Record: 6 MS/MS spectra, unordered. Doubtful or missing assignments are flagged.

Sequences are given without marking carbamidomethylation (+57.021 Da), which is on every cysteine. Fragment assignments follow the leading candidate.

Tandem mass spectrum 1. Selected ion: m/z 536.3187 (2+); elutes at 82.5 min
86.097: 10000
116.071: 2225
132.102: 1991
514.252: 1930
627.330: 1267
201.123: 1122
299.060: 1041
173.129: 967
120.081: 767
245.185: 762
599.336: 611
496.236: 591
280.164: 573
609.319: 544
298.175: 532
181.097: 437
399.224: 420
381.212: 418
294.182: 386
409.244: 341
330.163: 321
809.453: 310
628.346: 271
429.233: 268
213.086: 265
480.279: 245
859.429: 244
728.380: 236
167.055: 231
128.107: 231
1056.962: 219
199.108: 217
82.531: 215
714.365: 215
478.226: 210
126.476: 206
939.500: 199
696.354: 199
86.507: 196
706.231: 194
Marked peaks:
ion	m/z
y1 +I	132.102
y2 +I	245.185
b2 +VT	201.123
b3 +P	298.175
b4 +T	399.224
b6 +VT	599.336
b7 +D	714.365
b3-18	280.164
b4-18	381.212
b5-18	480.279
b7-18	696.354
a2	173.129
int. TP-18	181.097
int. TP	199.108
int. TDI	330.163
int. VTDI	429.233
int. PTVTD	514.252
int. PTVTDI	627.330
imm L/I	86.097
Proposed peptide: VTPTVTDIII
Estimated confidence: high, 99%
Precursor mass error: +0.5 ppm
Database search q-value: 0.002
Protein: 40S ribosomal protein S3 (SMACR_01921, A0A8S8ZF38)
Position in protein: 44-53
Neutral mass: 1070.623 Da

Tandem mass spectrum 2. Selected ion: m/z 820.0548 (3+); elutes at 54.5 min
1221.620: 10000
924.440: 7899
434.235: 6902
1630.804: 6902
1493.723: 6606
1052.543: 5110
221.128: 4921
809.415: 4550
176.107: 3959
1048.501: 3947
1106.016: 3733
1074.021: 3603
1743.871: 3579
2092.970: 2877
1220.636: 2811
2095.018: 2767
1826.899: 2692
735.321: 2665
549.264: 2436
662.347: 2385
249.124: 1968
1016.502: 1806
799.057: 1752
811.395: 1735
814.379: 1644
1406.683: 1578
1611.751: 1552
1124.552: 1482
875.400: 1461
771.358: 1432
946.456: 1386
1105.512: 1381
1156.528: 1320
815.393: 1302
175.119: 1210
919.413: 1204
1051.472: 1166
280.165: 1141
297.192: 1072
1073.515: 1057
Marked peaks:
ion	m/z
y1 +R	175.119
y4 +SAT	434.235
y5 +D	549.264
y6 +I	662.347
y7 +F	809.415
y8 +D	924.440
y9 +K	1052.543
y11 +PA	1220.636
y13 +GQ[Deamidated]	1406.683
y14 +S	1493.723
y15 +H	1630.804
y16 +I	1743.871
y19 +GFM[Oxidation]	2095.018
y20^2 +D	1105.512
b2 +FT	249.124
y17-64	1826.899
y20-64^2	1073.515
a2	221.128
prec-17^3	814.379
int. PAK	297.192
Proposed peptide: FTDGFM[Oxidation]IHSGQ[Deamidated]PAKDFIDSATR
Estimated confidence: low, 40%
Competing matches: FTDGFM[Oxidation]IHSGQPAKDFIDSATR at M+1 (very low, 5%)
Neutral mass: 2457.143 Da

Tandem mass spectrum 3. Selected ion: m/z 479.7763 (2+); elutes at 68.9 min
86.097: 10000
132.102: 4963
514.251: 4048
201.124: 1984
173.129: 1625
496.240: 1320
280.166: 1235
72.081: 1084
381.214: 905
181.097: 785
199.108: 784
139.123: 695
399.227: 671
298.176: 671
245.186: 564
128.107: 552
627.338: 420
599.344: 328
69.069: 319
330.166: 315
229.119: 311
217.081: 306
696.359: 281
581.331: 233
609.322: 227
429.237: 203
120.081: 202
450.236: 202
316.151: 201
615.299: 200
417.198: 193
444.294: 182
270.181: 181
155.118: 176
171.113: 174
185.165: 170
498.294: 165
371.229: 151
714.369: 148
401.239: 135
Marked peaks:
ion	m/z
y1 +I	132.102
y2 +I	245.186
b2 +VT	201.124
b3 +P	298.176
b4 +T	399.227
b5 +V	498.294
b6 +T	599.344
b7 +D	714.369
b3-18	280.166
b4-18	381.214
b6-18	581.331
b7-18	696.359
a2	173.129
a3	270.181
a4	371.229
int. TP-28	171.113
int. TP-18	181.097
int. TP	199.108
int. TD	217.081
int. DI	229.119
int. VTD	316.151
int. TDI	330.166
int. TVTD	417.198
int. VTDI	429.237
int. PTVTD	514.251
int. PTVTDI	627.338
imm V	72.081
imm L/I	86.097
Proposed peptide: VTPTVTDII
Estimated confidence: high, 99%
Precursor mass error: -0.2 ppm
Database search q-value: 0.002
Protein: 40S ribosomal protein S3 (SMACR_01921, A0A8S8ZF38)
Position in protein: 44-52
Neutral mass: 957.538 Da

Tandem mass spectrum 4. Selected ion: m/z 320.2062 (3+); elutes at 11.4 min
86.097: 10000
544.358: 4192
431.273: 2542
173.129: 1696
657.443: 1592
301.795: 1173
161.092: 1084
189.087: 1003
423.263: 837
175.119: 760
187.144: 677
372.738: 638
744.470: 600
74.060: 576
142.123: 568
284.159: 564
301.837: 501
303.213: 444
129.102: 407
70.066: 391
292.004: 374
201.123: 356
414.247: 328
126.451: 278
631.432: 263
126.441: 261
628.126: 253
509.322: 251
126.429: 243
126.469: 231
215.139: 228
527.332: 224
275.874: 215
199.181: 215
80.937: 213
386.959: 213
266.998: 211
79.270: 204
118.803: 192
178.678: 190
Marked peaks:
ion	m/z
y1 +R	175.119
y2 +K	303.213
y3 +Q	431.273
y4 +I	544.358
y5 +L	657.443
y6 +S	744.470
y6^2	372.738
y7^2 +T	423.263
b2 +LT	215.139
y3-17	414.247
y4-17	527.332
b3-18	284.159
a2	187.144
int. TS-28	161.092
int. SL-28	173.129
int. TS	189.087
int. SL	201.123
imm T	74.060
imm L/I	86.097
Proposed peptide: LTSLIQKR
Estimated confidence: high, 99%
Precursor mass error: -0.4 ppm
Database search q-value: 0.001
Protein: 40S ribosomal protein S3 (SMACR_01921, A0A8S8ZF38)
Position in protein: 72-79
Neutral mass: 957.597 Da

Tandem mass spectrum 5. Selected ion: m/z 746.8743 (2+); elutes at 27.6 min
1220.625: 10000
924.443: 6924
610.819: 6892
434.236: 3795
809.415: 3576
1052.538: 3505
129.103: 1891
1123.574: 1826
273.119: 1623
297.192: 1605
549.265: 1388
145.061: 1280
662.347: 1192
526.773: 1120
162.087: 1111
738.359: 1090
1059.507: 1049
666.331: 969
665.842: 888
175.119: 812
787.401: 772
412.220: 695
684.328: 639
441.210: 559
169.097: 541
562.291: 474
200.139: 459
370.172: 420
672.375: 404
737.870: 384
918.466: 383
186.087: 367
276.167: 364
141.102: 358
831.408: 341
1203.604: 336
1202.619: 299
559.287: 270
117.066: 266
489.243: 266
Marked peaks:
ion	m/z
y1 +R	175.119
y2 +T	276.167
y4 +SA	434.236
y5 +D	549.265
y6 +I	662.347
y7 +F	809.415
y8 +D	924.443
y9 +K	1052.538
y9^2	526.773
y10 +A	1123.574
y10^2	562.291
y11 +P	1220.625
y11^2	610.819
b2 +SG	145.061
b3 +Q	273.119
b4 +P	370.172
b5 +A	441.210
b7 +KD	684.328
b8 +F	831.408
b10 +ID	1059.507
y11-18	1202.619
y11-17	1203.604
y12-18^2	665.842
a2	117.066
prec-18^2	737.870
prec-17^2	738.359
int. PA-28	141.102
int. PA	169.097
int. GQ	186.087
int. AK	200.139
int. PAK	297.192
int. PAKD	412.220
int. PAKDF	559.287
int. PAKDFI	672.375
Proposed peptide: SGQPAKDFIDSATR
Estimated confidence: high, 99%
Precursor mass error: +1.5 ppm
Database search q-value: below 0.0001
Protein: 40S ribosomal protein S3 (SMACR_01921, A0A8S8ZF38)
Position in protein: 163-176
Neutral mass: 1491.734 Da

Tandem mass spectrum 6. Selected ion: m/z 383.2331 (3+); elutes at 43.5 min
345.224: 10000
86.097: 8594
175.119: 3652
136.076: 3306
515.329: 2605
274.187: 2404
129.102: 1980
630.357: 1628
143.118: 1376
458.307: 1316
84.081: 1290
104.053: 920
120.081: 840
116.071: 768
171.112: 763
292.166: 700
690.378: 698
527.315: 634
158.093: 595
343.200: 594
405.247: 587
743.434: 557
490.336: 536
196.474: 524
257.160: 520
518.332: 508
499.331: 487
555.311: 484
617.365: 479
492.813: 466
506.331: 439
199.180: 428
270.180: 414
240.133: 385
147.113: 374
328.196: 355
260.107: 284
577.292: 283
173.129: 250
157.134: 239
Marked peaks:
ion	m/z
y1 +R	175.119
y2 +V	274.187
y3 +A	345.224
y4 +L	458.307
y5 +G	515.329
y6 +N[Deamidated]	630.357
y7 +L	743.434
y9^2 +KL	492.813
b2 +YK	292.166
b3 +L	405.247
b4 +L	518.332
b6 +N[Deamidated]G	690.378
y1-17	158.093
y2-17	257.160
y3-17	328.196
a4	490.336
int. GL-28	143.118
int. GL	171.112
imm K-17	84.081
imm L/I	86.097
imm Y	136.076
Proposed peptide: YKLLN[Deamidated]GLAVR
Estimated confidence: high, 99%
Precursor mass error: +1.2 ppm
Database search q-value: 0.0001
Protein: 40S ribosomal protein S3 (SMACR_01921, A0A8S8ZF38)
Position in protein: 110-119
Neutral mass: 1146.677 Da

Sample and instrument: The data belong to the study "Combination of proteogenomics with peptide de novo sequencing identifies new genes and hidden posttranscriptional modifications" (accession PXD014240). The sample comes from Sordaria macrospora. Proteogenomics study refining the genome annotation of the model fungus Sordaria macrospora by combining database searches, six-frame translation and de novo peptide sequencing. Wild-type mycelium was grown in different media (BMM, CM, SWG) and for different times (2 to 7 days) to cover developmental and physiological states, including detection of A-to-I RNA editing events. Experimental condition: strain: R19027 (wild type); genotype: wild type; genome: PRJNA391581; material: mycelium; time: 7 days; medium: BMM liquid medium; method: trypsin digestion, pH 8. Protease: trypsin.